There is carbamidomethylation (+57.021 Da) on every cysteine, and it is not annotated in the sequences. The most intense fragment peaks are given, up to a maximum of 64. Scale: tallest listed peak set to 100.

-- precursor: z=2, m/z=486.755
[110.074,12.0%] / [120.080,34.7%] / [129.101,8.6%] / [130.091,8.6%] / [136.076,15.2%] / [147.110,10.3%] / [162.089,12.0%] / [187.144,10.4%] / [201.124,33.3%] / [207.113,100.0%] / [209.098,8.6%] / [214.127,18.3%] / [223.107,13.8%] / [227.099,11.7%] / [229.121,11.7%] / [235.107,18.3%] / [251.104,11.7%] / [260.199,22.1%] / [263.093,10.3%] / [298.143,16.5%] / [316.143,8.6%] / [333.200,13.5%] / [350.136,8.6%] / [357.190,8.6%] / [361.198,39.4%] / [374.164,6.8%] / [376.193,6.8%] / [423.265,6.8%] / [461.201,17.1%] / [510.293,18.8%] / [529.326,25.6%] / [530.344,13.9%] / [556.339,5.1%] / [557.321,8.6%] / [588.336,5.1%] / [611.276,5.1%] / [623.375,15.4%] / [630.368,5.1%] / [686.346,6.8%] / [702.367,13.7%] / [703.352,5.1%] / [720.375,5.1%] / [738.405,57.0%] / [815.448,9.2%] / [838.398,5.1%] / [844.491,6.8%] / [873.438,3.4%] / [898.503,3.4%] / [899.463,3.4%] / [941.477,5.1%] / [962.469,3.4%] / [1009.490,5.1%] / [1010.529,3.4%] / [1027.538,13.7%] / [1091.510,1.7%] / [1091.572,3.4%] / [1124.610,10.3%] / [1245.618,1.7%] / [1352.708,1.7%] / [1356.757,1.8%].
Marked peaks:
y1 +K	147.110
y2 +I	260.199
y3 +Y	423.265
y4 +S	510.293
y5 +I	623.375
y6 +D	738.405
b2 +SF	235.107
b3 +D	350.136
y1-H2O	129.101
y6-NH3++	361.198
a2	207.113
int IS	201.124
int SY-CO	223.107
int SY	251.104
imm F	120.080
imm Y	136.076
Best hit: SFDISYIK, confident, 99%
Elemental formula: C46H69N9O14 | Bond coverage: 6 of 7 | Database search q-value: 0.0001 | Protein match: Galactocerebrosidase (GALC, G1SWZ5) | Organism: Oryctolagus cuniculus | Precursor neutral mass: 971.495 Da | Residues whose order the peaks leave open: S1-F2

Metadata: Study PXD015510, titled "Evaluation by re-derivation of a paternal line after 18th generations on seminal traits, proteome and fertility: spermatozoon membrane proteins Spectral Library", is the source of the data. The sample under study is from Oryctolagus cuniculus cuniculus. Conditions of this sample: strain: paternal line R; material: spermatozoa. Cleaved with trypsin. Instrument of acquisition: TripleTOF 5600.